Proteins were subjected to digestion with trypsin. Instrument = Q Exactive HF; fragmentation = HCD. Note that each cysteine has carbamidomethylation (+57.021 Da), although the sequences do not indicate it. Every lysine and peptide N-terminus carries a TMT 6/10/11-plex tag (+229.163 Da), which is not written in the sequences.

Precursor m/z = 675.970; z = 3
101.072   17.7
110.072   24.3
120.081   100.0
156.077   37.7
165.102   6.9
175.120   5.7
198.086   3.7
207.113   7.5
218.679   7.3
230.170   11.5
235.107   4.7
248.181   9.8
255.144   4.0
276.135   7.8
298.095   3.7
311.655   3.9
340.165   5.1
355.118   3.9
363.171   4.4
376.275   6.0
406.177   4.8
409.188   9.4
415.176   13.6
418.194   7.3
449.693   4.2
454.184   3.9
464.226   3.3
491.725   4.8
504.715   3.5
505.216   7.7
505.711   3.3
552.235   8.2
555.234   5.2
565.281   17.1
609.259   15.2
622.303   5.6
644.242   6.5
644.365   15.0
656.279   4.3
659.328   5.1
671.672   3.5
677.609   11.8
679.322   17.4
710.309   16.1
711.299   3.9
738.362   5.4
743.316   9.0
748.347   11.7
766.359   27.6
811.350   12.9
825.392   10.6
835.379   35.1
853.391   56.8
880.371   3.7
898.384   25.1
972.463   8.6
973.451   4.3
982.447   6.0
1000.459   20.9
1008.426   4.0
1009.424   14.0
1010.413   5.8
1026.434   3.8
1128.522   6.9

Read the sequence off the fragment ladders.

The neutral mass of the precursor (m/z 675.970, 3+) is 2024.888 Da.

y ions, from the C-terminus, starting at water plus a proton (19.018):
y1 156.077: +137.059 = H
y2 255.144: +99.067 = V
y3 415.176: +160.032 = C(+57.02)
y4 552.235: +137.059 = H
y5 609.259: +57.024 = G
y6 710.309: +101.050 = T
y7 811.350: +101.041 = T
y8 898.384: +87.034 = S
y9 1026.434: +128.050 = Q
From the final y ion to the full peptide (MH+): 999.46 = a stretch of undetermined residues

Reading from the N-terminal end, the b series starts at a proton (1.007):
b 565.281: +564.274 = a stretch of undetermined residues
b 622.303: +57.022 = G
b 679.322: +57.019 = G
b 766.359: +87.037 = S
b 853.391: +87.032 = S
b 1000.459: +147.068 = F
b 1128.522: +128.063 = Q

These singly charged ions give only part of the sequence: [gap 564.274]GGSSFQSTTGHCVH.

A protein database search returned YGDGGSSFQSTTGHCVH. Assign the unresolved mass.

Gap 564.274 -> [TMT6plex]-YGD (564.275)
Total: 2024.885 Da calculated, 2024.888 Da from the precursor.

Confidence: secure, 99%
Ions assigned:
mz,ion
101.07,imm(Q)
110.07,imm(H)
120.08,imm(F)
156.08,y(1)+
207.11,internal SF-CO
230.17,cleaved tag
235.11,internal SF
255.14,y(2)+
276.14,internal FQ
298.10,internal HC
355.12,internal GHC
406.18,y(7)++
415.18,y(3)+
418.19,internal QSTT
449.69,y(8)++
454.18,internal GHCV
504.72,y(9)-H2O++
505.22,y(9)-NH3++
552.24,y(4)+
565.28,b(3)+
609.26,y(5)+
622.30,b(4)+
679.32,b(5)+
710.31,y(6)+
738.36,a(6)+
748.35,b(6)-H2O+
766.36,b(6)+
811.35,y(7)+
825.39,a(7)+
835.38,b(7)-H2O+
853.39,b(7)+
880.37,y(8)-H2O+
898.38,y(8)+
972.46,a(8)+
982.45,b(8)-H2O+
1000.46,b(8)+
1008.43,y(9)-H2O+
1009.42,y(9)-NH3+
1026.43,y(9)+
1128.52,b(9)+